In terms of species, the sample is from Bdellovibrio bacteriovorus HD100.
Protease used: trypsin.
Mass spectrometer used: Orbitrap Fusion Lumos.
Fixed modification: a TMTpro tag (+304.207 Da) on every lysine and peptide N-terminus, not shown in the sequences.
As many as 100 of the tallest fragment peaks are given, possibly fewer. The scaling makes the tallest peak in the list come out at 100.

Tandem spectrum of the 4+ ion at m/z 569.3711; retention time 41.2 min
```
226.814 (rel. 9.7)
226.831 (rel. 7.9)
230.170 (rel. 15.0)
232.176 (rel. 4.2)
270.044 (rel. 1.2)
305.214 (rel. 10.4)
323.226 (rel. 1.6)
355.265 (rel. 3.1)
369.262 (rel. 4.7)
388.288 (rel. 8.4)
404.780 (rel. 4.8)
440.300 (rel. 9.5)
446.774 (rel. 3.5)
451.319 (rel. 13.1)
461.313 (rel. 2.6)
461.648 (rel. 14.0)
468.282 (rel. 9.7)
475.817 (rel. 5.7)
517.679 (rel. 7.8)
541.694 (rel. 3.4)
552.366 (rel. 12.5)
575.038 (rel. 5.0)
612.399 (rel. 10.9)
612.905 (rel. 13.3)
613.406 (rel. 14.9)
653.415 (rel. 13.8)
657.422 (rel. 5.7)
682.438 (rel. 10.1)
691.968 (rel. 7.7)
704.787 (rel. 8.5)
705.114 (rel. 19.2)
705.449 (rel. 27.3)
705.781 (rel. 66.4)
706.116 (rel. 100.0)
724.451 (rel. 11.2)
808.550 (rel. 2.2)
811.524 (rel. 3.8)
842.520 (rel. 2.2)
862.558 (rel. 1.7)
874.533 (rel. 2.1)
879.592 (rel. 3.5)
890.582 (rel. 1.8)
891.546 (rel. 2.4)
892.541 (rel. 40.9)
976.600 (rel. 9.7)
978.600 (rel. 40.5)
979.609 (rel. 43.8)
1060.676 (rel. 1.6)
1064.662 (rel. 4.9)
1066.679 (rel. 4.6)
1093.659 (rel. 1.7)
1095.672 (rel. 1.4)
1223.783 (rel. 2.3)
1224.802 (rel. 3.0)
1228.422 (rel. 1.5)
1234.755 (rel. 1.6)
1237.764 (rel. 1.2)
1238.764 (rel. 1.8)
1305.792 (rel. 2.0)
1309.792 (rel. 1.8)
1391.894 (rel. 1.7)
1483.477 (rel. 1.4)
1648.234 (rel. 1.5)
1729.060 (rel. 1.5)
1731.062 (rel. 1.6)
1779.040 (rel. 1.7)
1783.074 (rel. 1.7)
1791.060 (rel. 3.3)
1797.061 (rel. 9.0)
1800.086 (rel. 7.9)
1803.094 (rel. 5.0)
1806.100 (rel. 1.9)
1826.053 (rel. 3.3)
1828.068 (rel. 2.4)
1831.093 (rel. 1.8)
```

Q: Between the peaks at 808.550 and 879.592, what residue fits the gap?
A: Taking the difference yields 71.042, in agreement with alanine (A), residue mass 71.037.

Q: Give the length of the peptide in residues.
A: Residues: 11.

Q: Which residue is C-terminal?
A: Lysine, K.

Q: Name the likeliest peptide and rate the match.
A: KAAAKPAATTK
ID confidence: 0.99
Other possibilities: none close

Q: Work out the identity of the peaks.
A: 305.21 whole tag, 369.26 b1^2, 404.78 b2^2, 440.30 b3^2, 446.77 y6^2, 451.32 y1, 461.65 b5^3, 475.82 b4^2, 517.68 b7^3, 552.37 y2, 575.04 b9^3, 653.42 y3, 691.97 b5^2, 724.45 y4, 808.55 b2, 811.52 b8^2, 862.56 b3-17, 874.53 y6-18, 879.59 b3, 892.54 y6